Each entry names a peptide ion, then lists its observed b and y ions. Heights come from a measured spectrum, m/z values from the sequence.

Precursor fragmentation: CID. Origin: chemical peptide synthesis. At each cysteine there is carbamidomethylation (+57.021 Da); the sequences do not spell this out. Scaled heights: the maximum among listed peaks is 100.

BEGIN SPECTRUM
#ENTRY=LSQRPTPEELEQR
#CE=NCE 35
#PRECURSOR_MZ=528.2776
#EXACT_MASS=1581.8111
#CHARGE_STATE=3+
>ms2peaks
691.85[100] y11(2+)
683.38[82] b6
735.37[82] y12(2+)
450.72[79] y7(2+)
674.35[37] y5
432.22[34] y3
519.76[33] b9(2+)
545.30[30] y4
576.31[26] b10(2+)
455.24[24] b8(2+)
303.18[20] y2
627.83[18] y10(2+)
640.83[15] b11(2+)
900.44[11] y7
485.28[10] b4
201.12[8] b2
342.20[8] b6(2+)
549.77[8] y9(2+)
803.39[8] y6
909.48[5] b8
1038.52[5] b9
273.16[4] y4(2+)
390.72[4] b7(2+)
704.86[4] b12(2+)
175.12[2] y1
243.15[1] b4(2+)
291.67[1] b5(2+)
337.68[1] y5(2+)
582.34[1] b5
END SPECTRUM

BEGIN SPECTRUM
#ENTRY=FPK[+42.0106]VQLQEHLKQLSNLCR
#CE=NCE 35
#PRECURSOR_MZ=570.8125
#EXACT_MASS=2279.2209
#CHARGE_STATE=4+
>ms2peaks
562.28[100] y4
679.37[56] y16(3+)
544.65[45] b13(3+)
711.72[43] y17(3+)
649.31[40] y5
509.78[33] y8(2+)
448.23[27] y3
622.67[27] y15(3+)
634.85[24] y10(2+)
699.37[23] y11(2+)
763.40[22] y12(2+)
755.45[21] b6
642.36[20] b5
415.23[19] b3
762.39[18] y6
695.90[17] b11(2+)
423.57[16] y10(3+)
514.30[16] b4
819.94[16] y13(2+)
335.15[14] y2
611.67[13] b15(3+)
546.96[12] y13(3+)
631.85[11] b10(2+)
509.27[10] y12(3+)
883.50[10] b7
759.92[9] b12(2+)
589.65[8] y14(3+)
890.45[8] y7
466.58[7] y11(3+)
506.78[5] b8(2+)
575.31[5] b9(2+)
816.47[5] b13(2+)
933.50[5] y15(2+)
245.13[4] b2
378.23[4] b6(2+)
442.26[4] b7(2+)
859.98[4] b14(2+)
1012.55[4] b8
321.68[3] b5(2+)
381.70[3] y6(2+)
445.73[3] y7(2+)
464.27[3] b11(3+)
702.71[3] b17(3+)
1018.55[3] y8
175.12[2] y1
224.62[2] y3(2+)
257.65[2] b4(2+)
325.16[2] y5(2+)
340.19[2] y8(3+)
383.87[2] b9(3+)
917.00[2] b15(2+)
281.64[1] y4(2+)
421.57[1] b10(3+)
1131.63[1] y9
END SPECTRUM

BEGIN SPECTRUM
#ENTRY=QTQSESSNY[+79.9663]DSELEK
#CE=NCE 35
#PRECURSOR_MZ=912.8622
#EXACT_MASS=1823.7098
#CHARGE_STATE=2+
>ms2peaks
1251.48[100] y10
1164.45[56] y9
1077.41[24] y8
734.28[22] y12(2+)
539.21[20] y8(2+)
605.31[20] y5
720.34[19] y6
1467.55[17] y12
963.37[16] y7
626.24[14] y10(2+)
848.83[14] y14(2+)
574.25[10] b5
389.24[8] y3
748.31[8] b7
798.31[8] y13(2+)
862.35[7] b8
1380.52[6] y11
445.20[5] b4
1220.41[4] b10
518.28[3] y4
661.28[3] b6
1436.48[3] b12
1678.61[3] b14
1105.38[2] b9
358.17[1] b3
582.73[1] y9(2+)
1549.57[1] b13
END SPECTRUM

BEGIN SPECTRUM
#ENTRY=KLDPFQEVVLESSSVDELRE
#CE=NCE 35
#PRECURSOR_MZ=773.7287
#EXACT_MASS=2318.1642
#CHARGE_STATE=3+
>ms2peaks
1086.56[100] b19(2+)
1008.51[65] b18(2+)
661.32[37] y5
649.85[31] b11(2+)
693.37[31] b12(2+)
847.42[17] y7
887.45[17] b16(2+)
736.89[15] b13(2+)
760.38[15] y6
829.94[15] b15(2+)
1021.48[14] y9
304.16[12] y2
585.33[12] b10(2+)
951.97[12] b17(2+)
934.45[11] y8
1056.57[11] b9
417.25[9] y3
528.79[9] b9(2+)
546.29[8] y4
729.39[6] b6
957.50[6] b8
1169.66[6] b10
632.31[5] y11(2+)
731.38[5] y13(2+)
479.26[3] b8(2+)
601.33[3] b5
681.84[3] y12(2+)
780.40[3] b14(2+)
858.44[3] b7
1150.52[3] y10
1298.70[3] b11
357.21[2] b3
454.27[2] b4
511.24[2] y9(2+)
1039.50[2] y18(2+)
1096.04[2] y19(2+)
END SPECTRUM

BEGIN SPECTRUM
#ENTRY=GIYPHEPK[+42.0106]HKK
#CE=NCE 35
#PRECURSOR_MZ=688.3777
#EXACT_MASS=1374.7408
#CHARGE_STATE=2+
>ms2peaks
521.79[100] y8(2+)
679.42[78] y5
615.32[30] b10(2+)
1042.58[26] y8
603.32[24] y9(2+)
473.27[20] y7(2+)
808.47[11] y6
697.33[9] b6
1101.55[8] b9
945.53[6] y7
568.29[5] b5
964.49[5] b8
412.27[3] y3
275.21[2] y2
334.18[2] b3
551.28[2] b9(2+)
1229.64[2] b10
404.74[1] y6(2+)
659.87[1] y10(2+)
1205.64[1] y9
END SPECTRUM

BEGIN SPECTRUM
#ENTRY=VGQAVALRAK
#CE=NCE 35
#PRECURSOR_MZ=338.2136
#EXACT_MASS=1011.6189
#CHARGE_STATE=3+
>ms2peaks
457.28[100] y9(2+)
428.77[40] y8(2+)
364.74[23] y7(2+)
157.10[9] b2
329.22[4] y6(2+)
558.37[4] y5
285.16[3] b3
279.69[2] y5(2+)
356.19[2] b4
455.26[1] b5
487.34[1] y4
END SPECTRUM

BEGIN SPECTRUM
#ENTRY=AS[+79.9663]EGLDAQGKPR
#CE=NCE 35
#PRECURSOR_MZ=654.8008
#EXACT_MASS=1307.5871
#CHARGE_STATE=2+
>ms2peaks
535.78[100] y10(2+)
272.17[72] y2
471.26[56] y9(2+)
585.35[39] y5
457.29[31] y4
771.41[28] y7
1037.43[16] b10
400.27[7] y3
656.38[7] y6
941.52[7] y9
619.28[5] y11(2+)
538.19[3] b5
852.31[3] b8
884.49[3] y8
368.09[2] b3
442.75[2] y8(2+)
328.70[1] y6(2+)
567.74[1] b11(2+)
724.25[1] b7
END SPECTRUM

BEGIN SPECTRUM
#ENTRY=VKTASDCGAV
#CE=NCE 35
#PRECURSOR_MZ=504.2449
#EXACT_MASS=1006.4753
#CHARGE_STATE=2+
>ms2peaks
890.40[100] b9
445.71[54] b9(2+)
780.32[54] y8
487.29[45] b5
762.35[40] b7
608.23[28] y6
400.26[26] b4
602.31[22] b6
406.18[16] y4
228.17[14] b2
819.37[12] b8
521.20[11] y5
329.22[9] b3
454.71[8] y9(2+)
679.27[8] y7
908.41[6] y9
189.12[5] y2
246.14[4] y3
301.66[2] b6(2+)
410.19[2] b8(2+)
END SPECTRUM